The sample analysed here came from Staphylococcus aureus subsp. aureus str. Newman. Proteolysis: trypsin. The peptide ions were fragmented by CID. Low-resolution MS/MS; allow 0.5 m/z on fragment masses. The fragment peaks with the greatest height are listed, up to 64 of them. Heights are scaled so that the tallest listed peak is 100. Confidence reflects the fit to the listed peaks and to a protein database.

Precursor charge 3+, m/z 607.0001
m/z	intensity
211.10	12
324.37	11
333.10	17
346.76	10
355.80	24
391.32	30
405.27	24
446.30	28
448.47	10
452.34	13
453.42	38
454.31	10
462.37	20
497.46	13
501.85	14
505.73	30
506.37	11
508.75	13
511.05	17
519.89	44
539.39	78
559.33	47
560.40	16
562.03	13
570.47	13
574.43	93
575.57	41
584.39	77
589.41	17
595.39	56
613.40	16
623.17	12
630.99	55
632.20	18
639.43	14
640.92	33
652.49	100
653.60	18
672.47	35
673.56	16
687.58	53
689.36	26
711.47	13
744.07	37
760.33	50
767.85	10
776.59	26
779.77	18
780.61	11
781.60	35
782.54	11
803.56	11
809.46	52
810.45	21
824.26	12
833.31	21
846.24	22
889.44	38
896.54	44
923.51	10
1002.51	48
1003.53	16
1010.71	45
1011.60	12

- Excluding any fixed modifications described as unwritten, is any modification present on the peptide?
  Yes - a heavy SILAC label on K16.

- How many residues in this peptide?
  16 residues long.

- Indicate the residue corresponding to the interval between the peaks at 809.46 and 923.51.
  The two peaks differ by 114.05; this matches asparagine (N), residue mass 114.04.

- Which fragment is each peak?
  * 355.80 = b6++
* 391.32 = y7++
* 405.27 = b7++
* 452.34 = y4
* 453.42 = b8-H2O++
* 462.37 = b8++
* 505.73 = y9++
* 519.89 = b9++
* 539.39 = y5
* 584.39 = b10++
* 613.40 = b5
* 640.92 = b11++
* 652.49 = y6
* 653.60 = y6 13C
* 776.59 = b14++
* 781.60 = y7
* 782.54 = y7 13C
* 809.46 = b7
* 810.45 = b7 13C
* 833.31 = b15++
* 896.54 = y8
* 923.51 = b8
* 1010.71 = y9
* 1011.60 = y9 13C

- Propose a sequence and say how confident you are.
  FIHQSPVNDELSALIK[Label:13C(6)15N(2)]
Confidence in the match: very strong

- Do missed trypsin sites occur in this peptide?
  The peptide contains none.

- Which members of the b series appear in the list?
  b5, b6, b7, b8, b9, b10, b11, b14 and b15.

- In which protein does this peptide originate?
  Alkylhydroperoxidase AhpD family protein (NWMN_2371, A0A0H3KIR5), residues 22 to 37.

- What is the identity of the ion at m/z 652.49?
  What appears at m/z 652.49 is y6, namely the last 6 residues (LSALIK), charge 1+.